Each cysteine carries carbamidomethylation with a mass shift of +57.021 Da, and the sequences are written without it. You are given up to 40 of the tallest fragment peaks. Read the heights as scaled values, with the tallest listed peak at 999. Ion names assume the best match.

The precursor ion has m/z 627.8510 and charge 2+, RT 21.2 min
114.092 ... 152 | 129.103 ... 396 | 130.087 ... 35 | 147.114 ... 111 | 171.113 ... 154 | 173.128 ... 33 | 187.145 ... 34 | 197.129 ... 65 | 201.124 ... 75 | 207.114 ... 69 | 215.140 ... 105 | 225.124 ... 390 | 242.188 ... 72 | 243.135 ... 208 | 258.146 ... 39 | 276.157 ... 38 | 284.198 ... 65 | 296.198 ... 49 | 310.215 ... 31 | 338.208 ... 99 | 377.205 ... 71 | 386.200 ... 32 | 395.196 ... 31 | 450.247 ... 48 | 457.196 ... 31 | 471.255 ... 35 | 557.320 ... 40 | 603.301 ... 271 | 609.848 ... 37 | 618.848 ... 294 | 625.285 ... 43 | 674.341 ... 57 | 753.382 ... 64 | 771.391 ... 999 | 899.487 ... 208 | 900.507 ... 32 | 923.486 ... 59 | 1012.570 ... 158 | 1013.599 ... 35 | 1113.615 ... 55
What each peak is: 147.11 y1 | 276.16 y2 | 377.21 y3 | 603.30 y5 | 674.34 y6 | 771.39 y7 | 386.20 y7++ | 899.49 y8 | 450.25 y8++ | 1012.57 y9 | 1113.62 y10 | 243.14 b2 | 129.10 y1-H2O | 130.09 y1-NH3 | 258.15 y2-H2O | 753.38 y7-H2O | 225.12 b2-H2O | 338.21 b3-H2O | 114.09 a1 | 215.14 a2 | 618.85 parent-H2O++ | 242.19 int IK | 395.20 int PAPE | 457.20 int PETE | 625.29 int PAPETE
Candidate: (ac)-VTIKPAPETEK (almost certain, 99%)
Modifications: acetylation on the N-terminus; Mass error: +0.6 ppm; Protein: Complement C3 (C3, P01024); Protein positions: 1365-1375; Precursor neutral mass: 1253.687 Da; Stretches of unproven order: P7-E8

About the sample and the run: The sample derives from Homo sapiens. The digest was prepared with trypsin. Fragmentation technique: HCD.